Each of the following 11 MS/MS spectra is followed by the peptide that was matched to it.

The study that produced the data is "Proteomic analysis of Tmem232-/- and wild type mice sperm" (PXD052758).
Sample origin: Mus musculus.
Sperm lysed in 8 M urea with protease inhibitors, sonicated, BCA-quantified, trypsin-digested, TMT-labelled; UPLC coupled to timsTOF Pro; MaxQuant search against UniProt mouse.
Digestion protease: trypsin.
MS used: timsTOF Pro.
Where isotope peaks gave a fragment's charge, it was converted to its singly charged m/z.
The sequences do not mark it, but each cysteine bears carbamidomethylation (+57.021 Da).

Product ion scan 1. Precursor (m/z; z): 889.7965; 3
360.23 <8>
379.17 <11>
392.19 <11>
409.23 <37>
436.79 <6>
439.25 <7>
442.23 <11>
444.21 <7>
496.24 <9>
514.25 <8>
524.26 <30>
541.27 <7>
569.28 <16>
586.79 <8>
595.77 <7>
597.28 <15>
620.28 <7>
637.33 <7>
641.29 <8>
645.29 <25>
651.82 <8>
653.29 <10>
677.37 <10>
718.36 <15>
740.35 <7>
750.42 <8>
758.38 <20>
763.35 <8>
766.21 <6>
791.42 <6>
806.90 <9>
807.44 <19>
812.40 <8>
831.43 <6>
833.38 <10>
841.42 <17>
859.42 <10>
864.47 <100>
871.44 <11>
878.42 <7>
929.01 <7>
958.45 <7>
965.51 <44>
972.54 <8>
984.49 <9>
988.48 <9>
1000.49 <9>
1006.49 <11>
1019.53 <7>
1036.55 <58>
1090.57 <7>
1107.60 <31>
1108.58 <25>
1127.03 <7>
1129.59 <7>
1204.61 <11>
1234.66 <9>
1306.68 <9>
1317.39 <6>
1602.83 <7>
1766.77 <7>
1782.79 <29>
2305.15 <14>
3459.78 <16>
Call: FITPESTVMLLEAQAATGGIIDPHR, 0.99
Error: -2.3 ppm
Peak assignments:
  409.23 y_3
  524.26 y_4
  637.33 y_5
  750.42 y_6
  807.44 y_7
  864.47 y_8
  965.51 y_9
  1036.55 y_10
  1107.60 y_11
  1306.68 y_13
  718.36 y_14²⁺
  1006.49 b_9
  1019.53 y_10-NH3
  1090.57 y_11-NH3
  758.38 b_7-H2O
  988.48 b_9-H2O
  439.25 int. IIDP
  442.23 int. LEAQ
  645.29 int. PESTVM

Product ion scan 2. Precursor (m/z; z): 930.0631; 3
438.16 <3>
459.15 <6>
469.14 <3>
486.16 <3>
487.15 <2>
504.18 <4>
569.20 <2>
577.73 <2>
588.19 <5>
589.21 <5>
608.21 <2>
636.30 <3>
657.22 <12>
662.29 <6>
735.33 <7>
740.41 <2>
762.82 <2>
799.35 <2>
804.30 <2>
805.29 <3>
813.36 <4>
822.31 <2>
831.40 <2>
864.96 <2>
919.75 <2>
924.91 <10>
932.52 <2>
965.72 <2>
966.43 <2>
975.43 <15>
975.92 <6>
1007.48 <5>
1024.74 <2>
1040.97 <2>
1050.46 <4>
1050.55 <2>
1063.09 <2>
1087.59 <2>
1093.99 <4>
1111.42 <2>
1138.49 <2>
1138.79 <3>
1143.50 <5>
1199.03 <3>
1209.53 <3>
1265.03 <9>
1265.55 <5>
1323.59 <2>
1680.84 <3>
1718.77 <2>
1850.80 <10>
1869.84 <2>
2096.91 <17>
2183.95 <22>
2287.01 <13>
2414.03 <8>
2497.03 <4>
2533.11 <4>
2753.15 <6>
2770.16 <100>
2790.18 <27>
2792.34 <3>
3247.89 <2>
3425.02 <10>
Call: QMDETSFTMTFFGQGYSHGTCVEK, 0.90
Error: +2.1 ppm
Peak assignments:
  636.30 y_5
  1265.55 y_11
  735.33 y_13²⁺
  924.91 y_16²⁺
  975.43 y_17²⁺
  2096.91 y_18
  2183.95 y_19
  2414.03 y_21
  1265.03 y_22²⁺
  504.18 b_4
  813.36 y_7-NH3
  966.43 y_17-H2O²⁺
  1199.03 y_21-NH3²⁺
  486.16 b_4-H2O
  487.15 b_4-NH3
  588.19 b_5-NH3
  822.31 b_7-NH3

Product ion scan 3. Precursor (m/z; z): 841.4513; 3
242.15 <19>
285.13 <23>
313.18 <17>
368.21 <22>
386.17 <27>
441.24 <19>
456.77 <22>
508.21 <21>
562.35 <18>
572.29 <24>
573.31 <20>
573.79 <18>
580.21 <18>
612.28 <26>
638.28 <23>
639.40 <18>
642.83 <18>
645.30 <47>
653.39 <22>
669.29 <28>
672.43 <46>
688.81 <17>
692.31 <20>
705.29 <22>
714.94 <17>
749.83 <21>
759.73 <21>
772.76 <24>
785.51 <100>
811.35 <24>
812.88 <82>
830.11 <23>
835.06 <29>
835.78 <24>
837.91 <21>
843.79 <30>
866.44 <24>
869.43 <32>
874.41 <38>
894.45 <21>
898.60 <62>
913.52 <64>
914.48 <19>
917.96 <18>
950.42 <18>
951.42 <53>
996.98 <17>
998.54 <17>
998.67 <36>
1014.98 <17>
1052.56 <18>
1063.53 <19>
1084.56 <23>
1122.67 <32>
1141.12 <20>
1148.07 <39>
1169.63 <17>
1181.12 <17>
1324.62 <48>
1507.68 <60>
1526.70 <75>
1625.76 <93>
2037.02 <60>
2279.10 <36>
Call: VAAAQDHVTGDGTTSNVLIIGELLK, 0.90
Error: -2.7 ppm
Peak assignments:
  672.43 y_6
  785.51 y_7
  898.60 y_8
  1141.12 y_22²⁺
  242.15 b_3
  313.18 b_4
  441.24 b_5
  612.28 b_13²⁺
  1324.62 b_14
  812.88 b_17²⁺
  869.43 b_18²⁺
  1507.68 b_16-H2O
  835.78 precursor-NH3³⁺

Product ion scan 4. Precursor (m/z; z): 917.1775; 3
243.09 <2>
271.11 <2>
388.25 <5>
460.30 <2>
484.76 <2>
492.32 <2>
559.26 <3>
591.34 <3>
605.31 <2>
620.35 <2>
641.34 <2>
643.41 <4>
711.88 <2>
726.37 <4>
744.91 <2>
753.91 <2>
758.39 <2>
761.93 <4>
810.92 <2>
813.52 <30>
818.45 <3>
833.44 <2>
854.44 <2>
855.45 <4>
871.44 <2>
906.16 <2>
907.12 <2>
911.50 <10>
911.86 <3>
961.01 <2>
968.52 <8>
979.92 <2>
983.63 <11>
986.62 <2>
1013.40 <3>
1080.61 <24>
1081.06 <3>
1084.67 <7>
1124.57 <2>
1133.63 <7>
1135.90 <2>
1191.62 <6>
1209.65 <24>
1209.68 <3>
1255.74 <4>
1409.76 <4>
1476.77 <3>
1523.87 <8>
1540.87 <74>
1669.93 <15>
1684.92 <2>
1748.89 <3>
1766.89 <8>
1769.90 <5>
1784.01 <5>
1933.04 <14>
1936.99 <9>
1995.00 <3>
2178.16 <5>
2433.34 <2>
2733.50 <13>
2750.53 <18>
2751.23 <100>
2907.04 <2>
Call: AGNLKPGDTIIEPTSGNTGIGLALAAAVK, 0.90
Error: +3.1 ppm
Peak assignments:
  388.25 y_4
  643.41 y_7
  813.52 y_9
  983.63 y_11
  492.32 y_11²⁺
  1084.67 y_12
  1255.74 y_14
  1540.87 y_17
  1669.93 y_18
  1133.63 y_24²⁺
  854.44 b_9
  1080.61 b_11
  1209.65 b_12
  1766.89 b_18
  1936.99 b_20
  2178.16 b_23
  2433.34 b_26
  1523.87 y_17-NH3
  761.93 y_17-H2O²⁺
  620.35 b_7-H2O
  1191.62 b_12-H2O
  1476.77 b_15-H2O
  1748.89 b_18-H2O
  1081.06 b_23-NH3²⁺
  911.50 precursor-NH3³⁺

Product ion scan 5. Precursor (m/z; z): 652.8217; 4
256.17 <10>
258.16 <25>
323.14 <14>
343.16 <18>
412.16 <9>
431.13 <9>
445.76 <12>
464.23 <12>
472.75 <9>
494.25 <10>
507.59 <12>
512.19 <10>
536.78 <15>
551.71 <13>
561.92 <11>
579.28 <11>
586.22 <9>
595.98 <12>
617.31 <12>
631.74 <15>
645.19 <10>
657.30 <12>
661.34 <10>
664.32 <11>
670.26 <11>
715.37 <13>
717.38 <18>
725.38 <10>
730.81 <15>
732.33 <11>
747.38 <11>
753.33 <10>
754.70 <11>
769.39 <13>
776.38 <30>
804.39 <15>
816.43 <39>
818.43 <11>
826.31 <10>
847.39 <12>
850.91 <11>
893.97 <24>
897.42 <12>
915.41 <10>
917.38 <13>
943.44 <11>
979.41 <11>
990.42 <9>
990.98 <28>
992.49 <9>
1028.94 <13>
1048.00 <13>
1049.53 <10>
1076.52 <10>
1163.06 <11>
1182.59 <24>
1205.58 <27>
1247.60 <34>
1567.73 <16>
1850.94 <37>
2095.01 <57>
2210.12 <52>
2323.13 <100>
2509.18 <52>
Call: VWDLNMEGRPVETHQVHEYLR, 0.90
Error: -2.9 ppm
Peak assignments:
  717.38 y_5
  816.43 y_6
  472.75 y_7²⁺
  1182.59 y_9
  617.31 y_15³⁺
  990.98 y_16²⁺
  2095.01 y_17
  1048.00 y_17²⁺
  2323.13 y_19
  2509.18 y_20
  464.23 y_7-NH3²⁺
  258.16 a_2
  343.16 int. DLN

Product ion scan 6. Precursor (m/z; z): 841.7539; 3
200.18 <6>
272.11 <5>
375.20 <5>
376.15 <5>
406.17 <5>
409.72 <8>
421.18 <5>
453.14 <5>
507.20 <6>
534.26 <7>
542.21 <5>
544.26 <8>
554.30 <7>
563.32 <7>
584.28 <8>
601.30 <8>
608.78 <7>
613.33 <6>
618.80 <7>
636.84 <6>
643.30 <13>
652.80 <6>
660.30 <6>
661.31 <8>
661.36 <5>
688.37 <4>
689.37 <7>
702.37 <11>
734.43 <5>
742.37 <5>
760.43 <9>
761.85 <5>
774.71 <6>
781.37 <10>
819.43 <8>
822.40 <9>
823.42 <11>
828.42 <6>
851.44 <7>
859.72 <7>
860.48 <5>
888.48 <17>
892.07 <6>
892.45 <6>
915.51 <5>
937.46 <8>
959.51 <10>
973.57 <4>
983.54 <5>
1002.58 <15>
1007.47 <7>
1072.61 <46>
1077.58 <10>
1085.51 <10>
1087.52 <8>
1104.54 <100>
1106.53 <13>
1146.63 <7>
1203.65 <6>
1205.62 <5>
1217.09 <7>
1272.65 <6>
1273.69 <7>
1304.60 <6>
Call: LISGEFIGALAMSEPNAGSDVVSMK, 0.90
Error: +0.1 ppm
Peak assignments:
  563.32 y_5
  822.40 y_8
  1007.47 y_10
  1104.54 y_11
  761.85 y_15²⁺
  760.43 b_7
  888.48 b_9
  1072.61 b_11
  1203.65 b_12
  661.31 y_6-NH3
  1087.52 y_11-NH3
  544.26 y_11-NH3²⁺
  608.78 y_12-NH3²⁺
  983.54 b_10-H2O
  1272.65 b_13-H2O

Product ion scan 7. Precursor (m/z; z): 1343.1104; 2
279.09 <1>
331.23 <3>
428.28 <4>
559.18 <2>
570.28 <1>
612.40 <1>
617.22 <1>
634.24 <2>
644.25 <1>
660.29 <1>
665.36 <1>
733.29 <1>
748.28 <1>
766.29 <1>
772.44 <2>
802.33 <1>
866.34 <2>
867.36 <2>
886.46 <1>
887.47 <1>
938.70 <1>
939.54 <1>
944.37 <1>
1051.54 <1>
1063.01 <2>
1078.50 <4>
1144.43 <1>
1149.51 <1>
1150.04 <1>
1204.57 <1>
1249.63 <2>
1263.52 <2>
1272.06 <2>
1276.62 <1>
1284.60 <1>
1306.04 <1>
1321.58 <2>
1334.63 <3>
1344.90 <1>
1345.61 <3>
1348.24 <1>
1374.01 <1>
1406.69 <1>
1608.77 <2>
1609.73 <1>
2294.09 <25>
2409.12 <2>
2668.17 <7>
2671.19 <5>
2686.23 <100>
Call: DYNPGSMTIVSNASCTTNCLAPLAK, 0.90
Error: -6.8 ppm
Peak assignments:
  331.23 y_3
  428.28 y_4
  612.40 y_6
  772.44 y_7
  886.46 y_8
  1406.69 y_13
  279.09 b_2
  634.24 b_6
  866.34 b_8
  1078.50 b_10
  1276.62 y_24-H2O²⁺
  617.22 b_6-NH3
  1334.63 precursor-NH3²⁺
  887.47 y_8+i

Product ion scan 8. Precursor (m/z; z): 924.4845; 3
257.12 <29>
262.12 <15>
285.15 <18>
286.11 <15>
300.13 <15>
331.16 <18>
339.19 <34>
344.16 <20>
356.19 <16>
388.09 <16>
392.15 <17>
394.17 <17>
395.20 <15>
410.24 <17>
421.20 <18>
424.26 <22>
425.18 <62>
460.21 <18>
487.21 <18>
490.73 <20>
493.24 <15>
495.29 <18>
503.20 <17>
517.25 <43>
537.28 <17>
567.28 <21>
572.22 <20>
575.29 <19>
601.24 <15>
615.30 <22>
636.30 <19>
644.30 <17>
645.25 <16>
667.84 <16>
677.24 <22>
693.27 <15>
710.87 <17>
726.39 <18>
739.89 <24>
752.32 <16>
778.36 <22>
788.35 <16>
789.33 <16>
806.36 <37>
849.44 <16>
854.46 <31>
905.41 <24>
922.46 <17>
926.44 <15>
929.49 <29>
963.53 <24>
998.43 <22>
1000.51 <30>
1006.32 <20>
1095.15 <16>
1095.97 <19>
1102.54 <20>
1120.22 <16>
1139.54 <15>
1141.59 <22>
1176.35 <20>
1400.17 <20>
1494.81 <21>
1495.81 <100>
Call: NFYGGNGIVGAQVPLGAGVAFACKYLK, 0.90
Error: +1.9 ppm
Peak assignments:
  356.19 y_5²⁺
  929.49 y_7
  1000.51 y_8
  1494.81 y_14
  262.12 b_2
  425.18 b_3
  922.46 b_9
  693.27 b_7-NH3
  806.36 b_8-NH3
  905.41 b_9-NH3

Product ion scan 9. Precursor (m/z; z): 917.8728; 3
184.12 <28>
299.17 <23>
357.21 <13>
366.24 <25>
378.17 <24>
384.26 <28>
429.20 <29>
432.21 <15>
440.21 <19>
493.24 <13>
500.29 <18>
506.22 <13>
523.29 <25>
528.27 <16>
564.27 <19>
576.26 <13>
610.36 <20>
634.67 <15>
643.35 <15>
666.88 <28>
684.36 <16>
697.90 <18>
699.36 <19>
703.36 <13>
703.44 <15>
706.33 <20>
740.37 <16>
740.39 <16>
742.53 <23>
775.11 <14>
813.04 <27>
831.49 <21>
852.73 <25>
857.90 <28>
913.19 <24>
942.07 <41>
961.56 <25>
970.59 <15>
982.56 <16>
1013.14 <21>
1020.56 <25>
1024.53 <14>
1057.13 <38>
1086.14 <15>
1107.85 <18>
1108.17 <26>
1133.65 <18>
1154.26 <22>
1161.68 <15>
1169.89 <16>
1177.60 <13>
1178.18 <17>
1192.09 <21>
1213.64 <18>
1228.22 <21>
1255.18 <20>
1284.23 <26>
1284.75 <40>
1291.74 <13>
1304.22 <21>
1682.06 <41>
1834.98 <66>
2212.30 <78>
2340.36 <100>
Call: IANLQTDLSDGLRLIALLEVLSQKK, 0.90
Error: +2.2 ppm
Peak assignments:
  831.49 y_7
  942.07 y_17²⁺
  2212.30 y_20
  2340.36 y_21
  1284.23 y_23²⁺
  299.17 b_3
  699.36 b_13²⁺
  1161.68 y_21-H2O²⁺
  523.29 b_5-NH3

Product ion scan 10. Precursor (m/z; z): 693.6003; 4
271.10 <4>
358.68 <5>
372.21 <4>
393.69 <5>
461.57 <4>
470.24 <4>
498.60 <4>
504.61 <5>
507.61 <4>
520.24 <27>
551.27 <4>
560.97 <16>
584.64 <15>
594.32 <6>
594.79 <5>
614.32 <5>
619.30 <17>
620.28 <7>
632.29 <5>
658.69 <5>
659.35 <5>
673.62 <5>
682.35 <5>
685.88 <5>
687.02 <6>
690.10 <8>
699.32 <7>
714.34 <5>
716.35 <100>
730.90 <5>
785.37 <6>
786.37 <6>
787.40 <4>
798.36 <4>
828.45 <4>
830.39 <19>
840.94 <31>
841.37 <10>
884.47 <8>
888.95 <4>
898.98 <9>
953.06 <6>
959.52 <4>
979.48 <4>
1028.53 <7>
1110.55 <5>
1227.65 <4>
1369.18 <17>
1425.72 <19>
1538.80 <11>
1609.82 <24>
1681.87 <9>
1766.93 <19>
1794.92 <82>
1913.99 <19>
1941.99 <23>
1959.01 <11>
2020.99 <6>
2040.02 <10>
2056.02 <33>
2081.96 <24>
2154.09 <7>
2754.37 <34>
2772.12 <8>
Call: RAVVMISCNRHTLAANFNPVSEER, 0.90
Error: -1.2 ppm
Peak assignments:
  520.24 y_4
  619.30 y_5
  716.35 y_6
  358.68 y_6²⁺
  830.39 y_7
  594.32 b_10²⁺
  1425.72 b_12
  1538.80 b_13
  1609.82 b_14
  840.94 b_15²⁺
  560.97 b_15³⁺
  1794.92 b_16
  1941.99 b_17
  2056.02 b_18
  1028.53 b_18²⁺
  699.32 y_6-NH3
  888.95 b_16-H2O²⁺
  1766.93 a_16
  1913.99 a_17

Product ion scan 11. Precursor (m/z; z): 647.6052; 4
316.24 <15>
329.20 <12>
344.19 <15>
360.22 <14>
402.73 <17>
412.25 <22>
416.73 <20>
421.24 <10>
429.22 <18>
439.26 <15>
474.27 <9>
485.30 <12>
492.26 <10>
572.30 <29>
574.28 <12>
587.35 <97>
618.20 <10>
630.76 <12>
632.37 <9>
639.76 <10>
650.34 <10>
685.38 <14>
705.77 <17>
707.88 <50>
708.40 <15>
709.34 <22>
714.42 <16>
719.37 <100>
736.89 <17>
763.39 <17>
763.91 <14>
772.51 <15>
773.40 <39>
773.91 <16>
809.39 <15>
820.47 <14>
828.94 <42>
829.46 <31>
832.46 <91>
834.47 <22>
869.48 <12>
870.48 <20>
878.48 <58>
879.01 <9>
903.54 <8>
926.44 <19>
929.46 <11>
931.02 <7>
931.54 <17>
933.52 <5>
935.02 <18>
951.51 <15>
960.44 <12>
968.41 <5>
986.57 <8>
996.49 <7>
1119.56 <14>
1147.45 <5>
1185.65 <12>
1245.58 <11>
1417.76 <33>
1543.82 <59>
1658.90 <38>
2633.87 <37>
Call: SGKLDAFLVLEQLRCNGVLEGIR, 0.90
Error: -1.4 ppm
Peak assignments:
  474.27 y_4
  587.35 y_5
  707.88 y_12²⁺
  828.94 y_14²⁺
  878.48 y_15²⁺
  935.02 y_16²⁺
  572.30 b_6
  719.37 b_7
  832.46 b_8
  416.73 b_8²⁺
  869.48 y_15-H2O²⁺